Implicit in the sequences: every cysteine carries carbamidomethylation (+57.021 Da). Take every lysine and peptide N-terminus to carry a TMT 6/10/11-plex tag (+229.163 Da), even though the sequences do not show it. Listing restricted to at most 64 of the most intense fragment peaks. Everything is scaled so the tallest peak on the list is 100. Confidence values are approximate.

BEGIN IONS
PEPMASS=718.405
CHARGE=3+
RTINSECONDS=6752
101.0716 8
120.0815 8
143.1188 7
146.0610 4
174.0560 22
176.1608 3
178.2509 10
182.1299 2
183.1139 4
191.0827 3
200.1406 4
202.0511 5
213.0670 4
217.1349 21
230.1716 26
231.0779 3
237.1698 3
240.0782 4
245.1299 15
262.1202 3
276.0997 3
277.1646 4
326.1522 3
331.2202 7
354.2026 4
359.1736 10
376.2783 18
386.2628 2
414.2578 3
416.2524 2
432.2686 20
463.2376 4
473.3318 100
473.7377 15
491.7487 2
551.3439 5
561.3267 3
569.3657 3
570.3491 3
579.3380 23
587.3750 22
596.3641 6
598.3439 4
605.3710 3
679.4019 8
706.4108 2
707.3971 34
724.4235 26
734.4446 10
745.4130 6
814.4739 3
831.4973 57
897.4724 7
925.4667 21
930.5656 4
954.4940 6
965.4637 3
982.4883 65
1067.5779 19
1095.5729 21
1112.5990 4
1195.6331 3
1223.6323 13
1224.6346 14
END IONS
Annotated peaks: y1 +K = 376.2783; y2 +P = 473.3318; y2^2+ = 237.1698; y3 +N = 587.3750; y4 +F = 734.4446; y5 +P = 831.4973; y5^2+ = 416.2524; y6 +V = 930.5656; b1 +T = 331.2202; b2 +T = 432.2686; b3 +F = 579.3380; b4 +Q = 707.3971; b5 +W[+31.9898] = 925.4667; b6 +G = 982.4883; b7 +I = 1095.5729; b8 +Q = 1223.6323; y3-H2O = 569.3657; y3-NH3 = 570.3491; y5-NH3 = 814.4739; b2-H2O = 414.2578; b3-H2O = 561.3267; b6-NH3 = 965.4637; a3 = 551.3439; a4 = 679.4019; a5 = 897.4724; a6 = 954.4940; a7 = 1067.5779; a8 = 1195.6331; internal PF-CO = 217.1349; internal PF = 245.1299; internal FN = 262.1202; internal W[+31.9898]G = 276.0997; internal PFN = 359.1736; imm. Q = 101.0716; imm. F = 120.0815; intact tag = 230.1716; b8 13C = 1224.6346
Best match: TTFQW[+31.9898]GIQVPFNPK, fairly confident
Mods: dioxidation on W5
Formula: C96[13C]8H155N21[15N]2O26
Matched intensity: 79%
Source protein: Methionine--tRNA ligase (metG, B8FY31)
Protein positions: 206-219
Observed mass: 2152.193 Da
Residues whose order the peaks leave open: none

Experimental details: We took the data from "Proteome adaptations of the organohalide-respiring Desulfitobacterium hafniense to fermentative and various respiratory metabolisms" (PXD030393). The sample under study is from Desulfitobacterium hafniense DCB-2. Sample conditions: strain: DCB-2; material: cells; extract: OFF-Gel peptide fraction; fraction: 12. Cleaved with trypsin. The spectra come from Orbitrap Fusion Lumos, and fragmentation was by HCD.